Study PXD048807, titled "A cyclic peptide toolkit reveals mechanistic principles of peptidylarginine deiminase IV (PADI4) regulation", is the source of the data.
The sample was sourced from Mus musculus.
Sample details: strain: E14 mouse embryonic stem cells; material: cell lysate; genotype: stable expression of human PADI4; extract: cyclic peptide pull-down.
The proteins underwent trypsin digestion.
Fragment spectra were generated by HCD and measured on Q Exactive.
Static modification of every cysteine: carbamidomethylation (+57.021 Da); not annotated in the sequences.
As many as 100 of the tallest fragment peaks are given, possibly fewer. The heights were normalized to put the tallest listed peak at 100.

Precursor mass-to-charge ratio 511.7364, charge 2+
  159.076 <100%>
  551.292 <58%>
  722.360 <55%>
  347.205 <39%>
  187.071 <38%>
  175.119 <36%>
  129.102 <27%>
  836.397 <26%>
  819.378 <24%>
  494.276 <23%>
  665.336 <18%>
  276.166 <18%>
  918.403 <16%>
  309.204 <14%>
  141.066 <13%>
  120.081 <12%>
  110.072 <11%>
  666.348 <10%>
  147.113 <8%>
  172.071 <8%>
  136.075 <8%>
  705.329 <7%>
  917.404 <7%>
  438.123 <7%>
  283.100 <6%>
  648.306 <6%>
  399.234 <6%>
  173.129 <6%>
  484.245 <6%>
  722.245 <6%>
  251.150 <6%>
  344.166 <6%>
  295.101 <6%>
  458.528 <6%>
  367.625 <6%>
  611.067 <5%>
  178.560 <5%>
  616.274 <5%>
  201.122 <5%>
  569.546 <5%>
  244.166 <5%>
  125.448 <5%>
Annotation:
175.119 → y1 +R
276.166 → y2 +T
347.205 → y3 +A
494.276 → y4 +F
551.292 → y5 +G
665.336 → y6 +N
722.360 → y7 +G
836.397 → y8 +N
187.071 → b2 +DA
648.306 → y6-NH3
705.329 → y7-NH3
819.378 → y8-NH3
283.100 → b3-H2O
159.076 → a2
172.071 → int NG
120.081 → imm F
First choice: DANGNGFATR
Reliability: confident
Modifications: none | Precursor error: +0.5 ppm | Cleavages seen: 8 of 9 | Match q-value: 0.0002 | Observed mass: 1021.458 Da